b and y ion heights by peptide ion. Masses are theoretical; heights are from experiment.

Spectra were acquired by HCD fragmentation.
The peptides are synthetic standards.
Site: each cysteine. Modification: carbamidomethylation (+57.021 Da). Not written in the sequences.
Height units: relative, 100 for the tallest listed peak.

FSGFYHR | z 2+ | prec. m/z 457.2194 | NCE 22
175.12[11] = y(1)
235.11[36] = b(2)
292.13[7] = b(3)
311.66[3] = y(4)^2+
312.18[11] = y(2)
340.17[44] = y(5)^2+
383.69[55] = y(6)^2+
439.20[6] = b(4)
475.24[31] = y(3)
622.31[13] = y(4)
679.33[100] = y(5)
739.32[5] = b(6)
766.36[62] = y(6)

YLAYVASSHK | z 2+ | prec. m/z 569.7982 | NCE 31
147.11[28] = y(1)
277.15[71] = b(2)
284.17[16] = y(2)
314.67[3] = y(6)^2+
348.19[35] = b(3)
371.20[7] = y(3)
396.21[4] = y(7)^2+
431.72[12] = y(8)^2+
458.24[14] = y(4)
488.27[8] = y(9)^2+
511.26[7] = b(4)
529.27[40] = y(5)
610.32[4] = b(5)
628.34[44] = y(6)
791.40[44] = y(7)
862.44[100] = y(8)
975.53[12] = y(9)

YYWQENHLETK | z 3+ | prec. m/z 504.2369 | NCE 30
147.11[43] = y(1)
248.16[55] = y(2)
327.13[20] = b(2)
371.20[4] = y(6)^2+
377.20[12] = y(3)
435.72[4] = y(7)^2+
490.29[16] = y(4)
499.75[21] = y(8)^2+
592.79[100] = y(9)^2+
627.35[9] = y(5)
674.32[43] = y(10)^2+
741.39[18] = y(6)
870.43[50] = y(7)
998.49[41] = y(8)
1021.42[4] = b(7)

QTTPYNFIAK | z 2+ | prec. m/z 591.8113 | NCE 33
147.11[27] = y(1)
218.15[39] = y(2)
230.11[23] = b(2)
331.16[5] = b(3)
331.23[13] = y(3)
426.73[67] = y(7)^2+
477.26[4] = y(8)^2+
478.30[15] = y(4)
592.35[32] = y(5)
755.41[37] = y(6)
852.46[100] = y(7)
953.51[33] = y(8)
1054.56[7] = y(9)

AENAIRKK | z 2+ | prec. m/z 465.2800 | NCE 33
147.11[35] = y(1)
201.09[39] = b(2)
275.21[10] = y(2)
315.13[16] = b(3)
365.24[41] = y(6)^2+
386.17[9] = b(4)
429.76[12] = y(7)^2+
431.31[14] = y(3)
544.39[26] = y(4)
615.43[40] = y(5)
655.35[5] = b(6)
729.47[100] = y(6)
783.45[17] = b(7)

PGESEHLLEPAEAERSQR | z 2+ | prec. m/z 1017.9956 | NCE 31
175.12[29] = y(1)
303.18[5] = y(2)
390.21[13] = y(3)
500.20[11] = b(5)
522.27[5] = y(9)^2+
546.31[24] = y(4)
637.26[37] = b(6)
746.39[34] = y(6)
750.34[45] = b(7)
768.40[95] = y(13)^2+
832.92[8] = y(14)^2+
863.43[34] = b(8)
876.44[63] = y(15)^2+
940.96[11] = y(16)^2+
969.47[8] = y(17)^2+
992.47[100] = b(9)
1043.52[95] = y(9)
1172.57[13] = y(10)
1285.65[18] = y(11)
1289.60[16] = b(12)
1398.73[11] = y(12)
1489.68[11] = b(14)

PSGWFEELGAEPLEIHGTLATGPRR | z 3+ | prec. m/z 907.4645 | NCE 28
175.12[14] = y(1)
185.09[14] = b(2)
242.11[21] = b(3)
428.19[24] = b(4)
464.77[3] = y(9)^2+
533.30[10] = y(10)^2+
575.26[14] = b(5)
589.84[10] = y(11)^2+
704.30[14] = b(6)
759.43[41] = y(14)^2+
823.95[10] = y(15)^2+
833.35[10] = b(7)
859.47[21] = y(16)^2+
887.98[100] = y(17)^2+
944.52[55] = y(18)^2+
946.43[10] = b(8)
1009.04[52] = y(19)^2+
1073.57[72] = y(20)^2+
1147.10[83] = y(21)^2+
1240.14[10] = y(22)^2+
1268.65[28] = y(23)^2+
1312.17[21] = y(24)^2+

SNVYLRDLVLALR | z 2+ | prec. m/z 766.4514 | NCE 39
175.12[80] = y(1)
202.08[100] = b(2)
288.20[7] = y(2)
301.15[47] = b(3)
359.24[10] = y(3)
424.72[2] = b(7)^2+
464.21[8] = b(4)
472.32[11] = y(4)
478.31[3] = y(8)^2+
481.26[5] = b(8)^2+
530.79[2] = b(9)^2+
534.85[3] = y(9)^2+
571.39[8] = y(5)
577.30[2] = b(5)
616.38[5] = y(10)^2+
665.91[4] = y(11)^2+
684.48[29] = y(6)
722.94[2] = y(12)^2+
733.40[5] = b(6)
799.50[21] = y(7)
848.43[17] = b(7)
961.51[11] = b(8)
1060.58[19] = b(9)
1173.66[10] = b(10)
1244.70[14] = b(11)
1357.78[6] = b(12)